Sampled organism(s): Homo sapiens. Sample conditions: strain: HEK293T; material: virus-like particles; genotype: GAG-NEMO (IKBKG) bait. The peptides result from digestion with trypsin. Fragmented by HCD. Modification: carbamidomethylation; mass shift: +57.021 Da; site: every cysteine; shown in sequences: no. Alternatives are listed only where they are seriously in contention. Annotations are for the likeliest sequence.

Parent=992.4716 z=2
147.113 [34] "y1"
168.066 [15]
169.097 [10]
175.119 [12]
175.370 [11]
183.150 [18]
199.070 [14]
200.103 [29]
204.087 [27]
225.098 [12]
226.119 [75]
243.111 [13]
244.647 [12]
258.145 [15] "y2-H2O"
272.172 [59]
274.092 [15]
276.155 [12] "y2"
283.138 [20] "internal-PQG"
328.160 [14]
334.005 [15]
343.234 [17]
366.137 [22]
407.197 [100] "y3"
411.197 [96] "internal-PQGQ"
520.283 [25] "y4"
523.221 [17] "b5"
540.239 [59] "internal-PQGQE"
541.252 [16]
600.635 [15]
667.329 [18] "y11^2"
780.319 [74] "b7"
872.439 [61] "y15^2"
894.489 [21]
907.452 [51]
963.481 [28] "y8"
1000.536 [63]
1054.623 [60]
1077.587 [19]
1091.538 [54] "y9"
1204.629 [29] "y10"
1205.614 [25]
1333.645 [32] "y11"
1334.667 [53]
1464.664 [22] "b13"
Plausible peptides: {"[-17.0265]-QEPQGQEIQSENLIMEK": "99%"}
Molecular formula: C83H134N22O32S; Monoisotopic mass: 1982.9255 Da; Backbone bonds with an ion: 10 of 16